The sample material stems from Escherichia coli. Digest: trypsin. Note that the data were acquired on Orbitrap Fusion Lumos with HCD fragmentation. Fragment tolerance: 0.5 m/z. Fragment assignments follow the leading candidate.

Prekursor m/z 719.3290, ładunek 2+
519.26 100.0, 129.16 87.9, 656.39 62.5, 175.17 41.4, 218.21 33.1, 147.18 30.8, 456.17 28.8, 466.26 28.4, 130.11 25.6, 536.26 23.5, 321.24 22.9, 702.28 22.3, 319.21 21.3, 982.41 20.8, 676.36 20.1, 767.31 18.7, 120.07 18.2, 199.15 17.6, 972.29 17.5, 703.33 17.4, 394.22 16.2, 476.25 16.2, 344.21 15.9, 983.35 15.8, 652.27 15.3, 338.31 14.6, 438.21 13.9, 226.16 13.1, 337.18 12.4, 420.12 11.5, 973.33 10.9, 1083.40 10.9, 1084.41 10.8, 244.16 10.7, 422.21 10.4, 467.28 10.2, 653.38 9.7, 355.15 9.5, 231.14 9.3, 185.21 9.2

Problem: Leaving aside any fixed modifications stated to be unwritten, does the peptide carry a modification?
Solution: Yes. Mods: cyclisation to pyroglutamate on the N-terminus.

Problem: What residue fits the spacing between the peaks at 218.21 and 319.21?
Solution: The gap is 101.00, which matches threonine (T), residue mass 101.05.

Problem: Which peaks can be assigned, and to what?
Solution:
147.18: y1
218.21: y2
319.21: y3
466.26: y4
652.27: y6
767.31: y7
982.41: y9
1083.40: y10
355.15: b3
456.17: b4
972.29: b9
129.16: y1-H2O
337.18: b3-H2O
438.21: b4-H2O
199.15: a2
120.07: imm(F)
467.28: y4 iso1
973.33: b9 iso1
983.35: y9 iso1

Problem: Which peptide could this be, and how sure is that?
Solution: (-17.03)-QDKTSQDADFTAK
Probability correct: 99%
Could also be: none in contention

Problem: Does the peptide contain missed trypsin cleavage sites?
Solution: Yes; the enzyme missed 1, after K3.

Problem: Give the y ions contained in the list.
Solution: y1, y2, y3, y4, y6, y7, y9 and y10.